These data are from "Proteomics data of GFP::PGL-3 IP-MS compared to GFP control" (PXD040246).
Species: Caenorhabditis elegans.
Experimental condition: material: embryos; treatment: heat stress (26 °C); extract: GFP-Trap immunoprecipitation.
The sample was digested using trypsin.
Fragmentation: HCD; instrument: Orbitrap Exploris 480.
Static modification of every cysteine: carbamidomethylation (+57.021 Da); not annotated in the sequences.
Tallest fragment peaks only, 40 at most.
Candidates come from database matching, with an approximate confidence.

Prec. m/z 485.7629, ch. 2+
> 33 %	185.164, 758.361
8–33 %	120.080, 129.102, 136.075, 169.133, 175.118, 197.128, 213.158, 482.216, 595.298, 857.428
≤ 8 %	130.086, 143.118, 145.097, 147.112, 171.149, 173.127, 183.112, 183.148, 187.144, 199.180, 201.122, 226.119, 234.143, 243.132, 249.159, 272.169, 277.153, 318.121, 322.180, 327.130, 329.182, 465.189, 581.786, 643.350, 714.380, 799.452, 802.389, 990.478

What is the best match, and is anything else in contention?
IVYLFCR
Est. probability: 99%
Not ruled out: none close

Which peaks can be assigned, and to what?
120.080: Imm-F, 136.075: Imm-Y, 175.118: y1, 185.164: a2, 213.158: b2, 249.159: internal YL-CO, 277.153: internal YL, 318.121: y2-NH3, 465.189: y3-NH3, 482.216: y3, 595.298: y4, 758.361: y5, 857.428: y6

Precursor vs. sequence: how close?
The calculated m/z comes out at 485.7626, for an error of +0.7 ppm.

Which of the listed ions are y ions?
y1, y3, y4, y5 and y6.